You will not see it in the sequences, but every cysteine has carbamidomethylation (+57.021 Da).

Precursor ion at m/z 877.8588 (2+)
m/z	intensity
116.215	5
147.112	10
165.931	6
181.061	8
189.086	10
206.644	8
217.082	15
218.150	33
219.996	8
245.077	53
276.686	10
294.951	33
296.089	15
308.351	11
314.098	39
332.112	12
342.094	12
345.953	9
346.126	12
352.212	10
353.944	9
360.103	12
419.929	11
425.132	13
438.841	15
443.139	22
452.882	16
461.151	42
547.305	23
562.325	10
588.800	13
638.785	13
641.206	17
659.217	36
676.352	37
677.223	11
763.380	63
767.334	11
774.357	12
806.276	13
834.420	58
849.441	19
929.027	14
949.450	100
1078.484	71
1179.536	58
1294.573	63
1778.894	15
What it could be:
1) ESDEDTEDASETDLAK | 99%
Modified residues: none; Elemental formula: C68H107N17O37; Theoretical neutral mass: 1753.7014 Da; Mass error: +1.0 ppm; Cleavages seen: 12 of 15; Protein match: Sin3 histone deacetylase corepressor complex component SDS3 (SUDS3, Q9H7L9); Protein positions: 44-59; Organism: Homo sapiens
Peaks accounted for:
147.112,y1
189.086,a2
217.082,b2
218.150,y2
245.077,DE internal
314.098,b3-H2O
332.112,b3
342.094,DED-H2O internal
346.126,EDT internal
360.103,DED internal
443.139,b4-H2O
461.151,b4
547.305,y5
638.785,y12-H2O++
659.217,b6-H2O
676.352,y6
677.223,b6
763.380,y7
806.276,b7
834.420,y8
949.450,y9
1078.484,y10
1179.536,y11
1294.573,y12

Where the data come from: Sample source (organism): Homo sapiens. Digested with trypsin. Tandem mass spectra were obtained by HCD.